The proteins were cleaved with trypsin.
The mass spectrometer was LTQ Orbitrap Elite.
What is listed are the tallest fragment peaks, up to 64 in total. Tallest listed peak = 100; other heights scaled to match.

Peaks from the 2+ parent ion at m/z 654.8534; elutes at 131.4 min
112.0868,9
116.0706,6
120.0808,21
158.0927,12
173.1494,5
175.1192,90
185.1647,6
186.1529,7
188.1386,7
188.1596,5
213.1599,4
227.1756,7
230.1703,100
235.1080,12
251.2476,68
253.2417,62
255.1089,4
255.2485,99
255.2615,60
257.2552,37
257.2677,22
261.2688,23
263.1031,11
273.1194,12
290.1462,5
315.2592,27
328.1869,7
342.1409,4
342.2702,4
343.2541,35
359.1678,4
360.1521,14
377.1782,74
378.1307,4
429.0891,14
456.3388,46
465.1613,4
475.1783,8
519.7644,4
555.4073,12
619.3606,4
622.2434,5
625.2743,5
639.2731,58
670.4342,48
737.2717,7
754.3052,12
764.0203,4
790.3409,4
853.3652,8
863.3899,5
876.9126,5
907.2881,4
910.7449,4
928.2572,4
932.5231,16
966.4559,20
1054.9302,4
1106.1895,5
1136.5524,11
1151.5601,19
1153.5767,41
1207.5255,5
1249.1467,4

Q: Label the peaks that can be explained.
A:
112.0868	Imm-R-17
120.0808	Imm-F
158.0927	y(1)-17
175.1192	y(1)
185.1647	int LV-28
213.1599	int LV
230.1703	tag ion
235.1080	int DF-28
263.1031	int DF
273.1194	y(2)-17
290.1462	y(2)
315.2592	a(1)
328.1869	int LVD
343.2541	b(1)
359.1678	y(3)-18
360.1521	y(3)-17
377.1782	y(3)
378.1307	int DFD
456.3388	b(2)
465.1613	int DFDS
475.1783	y(4)-17
555.4073	b(3)
622.2434	y(5)-17
639.2731	y(5)
670.4342	b(4)
737.2717	y(6)-17
754.3052	y(6)
853.3652	y(7)
932.5231	b(6)
966.4559	y(8)

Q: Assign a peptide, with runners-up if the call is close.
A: {"[TMT6plex]-LLVDFDSDR": 0.99}

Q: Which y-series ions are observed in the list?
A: y1, y2, y3, y5, y6, y7 and y8.

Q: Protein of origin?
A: protein-glutamine gamma-glutamyltransferase (A0A3Q2CZ39), residues 657 to 665.